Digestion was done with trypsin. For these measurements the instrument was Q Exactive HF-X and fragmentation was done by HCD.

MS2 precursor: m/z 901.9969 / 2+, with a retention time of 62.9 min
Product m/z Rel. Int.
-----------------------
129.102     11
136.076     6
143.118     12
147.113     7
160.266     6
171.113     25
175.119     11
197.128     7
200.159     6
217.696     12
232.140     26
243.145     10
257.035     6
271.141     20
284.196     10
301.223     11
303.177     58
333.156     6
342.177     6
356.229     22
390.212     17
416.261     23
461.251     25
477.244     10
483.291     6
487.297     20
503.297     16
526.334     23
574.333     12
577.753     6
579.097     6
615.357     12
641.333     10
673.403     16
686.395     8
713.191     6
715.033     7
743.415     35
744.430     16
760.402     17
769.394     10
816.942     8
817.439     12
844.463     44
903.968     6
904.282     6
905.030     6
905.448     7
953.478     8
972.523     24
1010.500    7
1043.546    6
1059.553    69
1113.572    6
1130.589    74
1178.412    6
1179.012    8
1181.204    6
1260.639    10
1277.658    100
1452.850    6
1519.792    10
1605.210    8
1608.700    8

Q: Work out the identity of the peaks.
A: 143.12 is a2, 171.11 is b2, 175.12 is y1, 232.14 is y2, 271.14 is AQA internal, 284.20 is b3, 303.18 is y3, 356.23 is LK(+114.04) internal, 390.21 is K(+114.04)F internal, 416.26 is y4, 461.25 is K(+114.04)FA internal, 487.30 is y5, 503.30 is LK(+114.04)F internal, 526.33 is b4, 574.33 is LK(+114.04)FA internal, 615.36 is y6, 673.40 is b5, 686.40 is y7, 743.42 is y8, 760.40 is y14++, 816.94 is y15++, 817.44 is y15++ isotope, 844.46 is y9, 972.52 is y10, 1043.55 is b9-NH3, 1059.55 is y11, 1113.57 is y12-NH3, 1130.59 is y12, 1260.64 is y13-NH3, 1277.66 is y13, 1519.79 is y14

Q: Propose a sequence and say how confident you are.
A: AVLK(+114.04)FASQTGAQAIAGR (confidence 0.99)

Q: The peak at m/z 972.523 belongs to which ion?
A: m/z 972.523 is identified as y10, representing the last 10 residues (QTGAQAIAGR), charge 1+.

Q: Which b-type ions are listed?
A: b2, b3, b4 and b5.

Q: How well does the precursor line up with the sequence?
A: The expected m/z is 901.9972, making the error -0.4 ppm.